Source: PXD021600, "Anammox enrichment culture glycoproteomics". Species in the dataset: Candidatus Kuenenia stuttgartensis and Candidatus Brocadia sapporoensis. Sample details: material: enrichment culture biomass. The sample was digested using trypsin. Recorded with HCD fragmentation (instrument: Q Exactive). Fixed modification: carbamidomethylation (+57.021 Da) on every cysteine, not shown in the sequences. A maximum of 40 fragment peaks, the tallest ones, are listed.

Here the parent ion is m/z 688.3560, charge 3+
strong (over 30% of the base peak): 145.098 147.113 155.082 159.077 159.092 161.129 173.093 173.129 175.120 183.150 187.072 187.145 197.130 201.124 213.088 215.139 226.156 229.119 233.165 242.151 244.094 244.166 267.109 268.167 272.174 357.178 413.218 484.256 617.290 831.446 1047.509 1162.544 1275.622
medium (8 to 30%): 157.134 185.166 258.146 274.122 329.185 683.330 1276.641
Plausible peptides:
  ATLSSSLQLDTDSFLAHEK, fairly confident
PTMs: none | Chemical formula: C89H143N23O33 | Theoretical neutral mass: 2062.0219 Da | Precursor mass error: +11.8 ppm | Intensity explained: 36% | Backbone bonds with an ion: 8 of 18 | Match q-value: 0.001 | Residues whose order the peaks leave open: A1-T2, L3-Q8, T11-D12, S13-L15, H17-E18
Ions assigned: 145.098 a2; 147.113 y1; 155.082 b2-18; 173.093 b2; 258.146 y2-18; 268.167 b3-18; 329.185 internal SLQ; 357.178 internal QLD; 413.218 y3; 484.256 y4; 831.446 y7; 1047.509 y9; 1162.544 y10; 1275.622 y11